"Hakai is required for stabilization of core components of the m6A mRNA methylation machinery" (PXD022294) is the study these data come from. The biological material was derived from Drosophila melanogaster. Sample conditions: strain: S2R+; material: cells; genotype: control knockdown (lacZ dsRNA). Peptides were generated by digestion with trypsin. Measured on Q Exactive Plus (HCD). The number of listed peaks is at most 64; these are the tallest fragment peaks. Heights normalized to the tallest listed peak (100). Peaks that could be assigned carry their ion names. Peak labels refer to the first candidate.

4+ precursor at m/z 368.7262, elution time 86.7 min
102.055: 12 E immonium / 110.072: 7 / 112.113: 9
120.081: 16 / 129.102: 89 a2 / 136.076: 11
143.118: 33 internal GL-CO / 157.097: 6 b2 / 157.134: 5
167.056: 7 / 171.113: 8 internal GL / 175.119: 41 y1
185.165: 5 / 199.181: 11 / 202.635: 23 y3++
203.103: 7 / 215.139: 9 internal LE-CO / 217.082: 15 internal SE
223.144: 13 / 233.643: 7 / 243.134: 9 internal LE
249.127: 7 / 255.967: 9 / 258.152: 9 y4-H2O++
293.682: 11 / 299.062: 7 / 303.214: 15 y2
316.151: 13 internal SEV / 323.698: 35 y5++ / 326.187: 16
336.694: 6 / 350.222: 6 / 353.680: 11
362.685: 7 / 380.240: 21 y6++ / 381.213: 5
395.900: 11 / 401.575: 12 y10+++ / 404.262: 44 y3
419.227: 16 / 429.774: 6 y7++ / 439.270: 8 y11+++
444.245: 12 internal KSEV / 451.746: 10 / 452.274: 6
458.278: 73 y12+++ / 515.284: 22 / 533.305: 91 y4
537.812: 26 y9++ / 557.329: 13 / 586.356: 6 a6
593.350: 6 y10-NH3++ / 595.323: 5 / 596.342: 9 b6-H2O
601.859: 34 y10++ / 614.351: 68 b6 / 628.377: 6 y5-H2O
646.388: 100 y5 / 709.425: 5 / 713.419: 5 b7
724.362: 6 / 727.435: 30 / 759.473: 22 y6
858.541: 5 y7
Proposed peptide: VGLKSEVILETKR
Confidence in the match: 0.99
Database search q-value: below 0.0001 | Protein: Nuclear pore complex protein Nup214 (Nup214, Q9W1X4) | Location: 863-875 | Species: Drosophila melanogaster | Observed mass: 1470.876 Da | Residues whose order the peaks leave open: S5-E6